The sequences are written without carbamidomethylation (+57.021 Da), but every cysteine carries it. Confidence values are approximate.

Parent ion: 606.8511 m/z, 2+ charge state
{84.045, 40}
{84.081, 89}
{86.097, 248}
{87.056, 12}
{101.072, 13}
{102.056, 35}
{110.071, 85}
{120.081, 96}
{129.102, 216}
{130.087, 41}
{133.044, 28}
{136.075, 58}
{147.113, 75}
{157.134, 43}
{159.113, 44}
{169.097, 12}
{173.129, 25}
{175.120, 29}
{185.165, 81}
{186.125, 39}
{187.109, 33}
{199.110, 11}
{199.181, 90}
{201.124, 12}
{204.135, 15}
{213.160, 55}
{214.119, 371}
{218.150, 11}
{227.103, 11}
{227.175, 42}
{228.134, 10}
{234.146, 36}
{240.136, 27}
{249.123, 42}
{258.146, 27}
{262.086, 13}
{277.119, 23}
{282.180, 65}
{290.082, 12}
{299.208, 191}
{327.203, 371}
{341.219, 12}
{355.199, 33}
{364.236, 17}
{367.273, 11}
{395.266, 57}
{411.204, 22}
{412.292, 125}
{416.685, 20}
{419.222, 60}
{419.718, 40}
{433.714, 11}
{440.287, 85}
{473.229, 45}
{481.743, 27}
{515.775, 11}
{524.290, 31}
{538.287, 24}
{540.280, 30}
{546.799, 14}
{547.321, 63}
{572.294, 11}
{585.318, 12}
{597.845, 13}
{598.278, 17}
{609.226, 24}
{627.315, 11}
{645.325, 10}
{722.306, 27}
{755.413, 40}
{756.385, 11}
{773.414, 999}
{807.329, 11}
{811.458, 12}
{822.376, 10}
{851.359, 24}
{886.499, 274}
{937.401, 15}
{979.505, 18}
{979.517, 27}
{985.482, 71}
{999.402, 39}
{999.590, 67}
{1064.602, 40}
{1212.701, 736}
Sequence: GGVLLPEKGQSK
Certainty: confident
Could also be: none
Modifications: none | Chemical formula: C53H93N15O17 | Precursor mass error: +0.2 ppm | Intensity explained: 77% | Backbone bonds with an ion: 7 of 11 | Source protein: 10 kDa heat shock protein, mitochondrial (NEMVEDRAFT_v1g178050, A7RHS8) | Organism: Nematostella vectensis | Precursor neutral mass: 1211.688 Da | Order not fixed by the main ion series: G1-V3, P6-E7, G9-Q10
Fragment assignments:
773.414: y7+
1212.701: precursor+
327.203: b4+
214.119: b3+
886.499: y8+
86.097: Imm-L/I
129.102: y1-H2O+
299.208: a4+
412.292: a5+
199.181: int(LL-CO)
84.081: Imm-K-NH3
440.287: b5+
185.165: int(VL-CO)
147.113: y1+
999.590: y9+
547.321: y5+
419.222: y4+
213.160: int(VL)
227.175: int(LL)
130.087: y1-NH3+
84.045: Imm-E-H2O
186.125: a3+
234.146: y2+
102.056: Imm-E
355.199: int(PEK)
540.280: int(PEKGQ)
258.146: int(EK)
240.136: int(EK-H2O)
101.072: Imm-Q
597.845: precursor-H2O++
87.056: a2+
756.385: y7-NH3+
199.110: int(PE-CO)
227.103: int(PE)

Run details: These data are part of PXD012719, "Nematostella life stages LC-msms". Organism of origin: Nematostella vectensis. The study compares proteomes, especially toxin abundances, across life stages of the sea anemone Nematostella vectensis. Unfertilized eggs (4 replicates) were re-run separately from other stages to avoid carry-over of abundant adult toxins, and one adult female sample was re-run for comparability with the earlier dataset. The sample was digested using trypsin. Spectra were acquired on Q Exactive. The peak lists were processed by MaxQuant, which moves fragments of known charge to their 1+ m/z.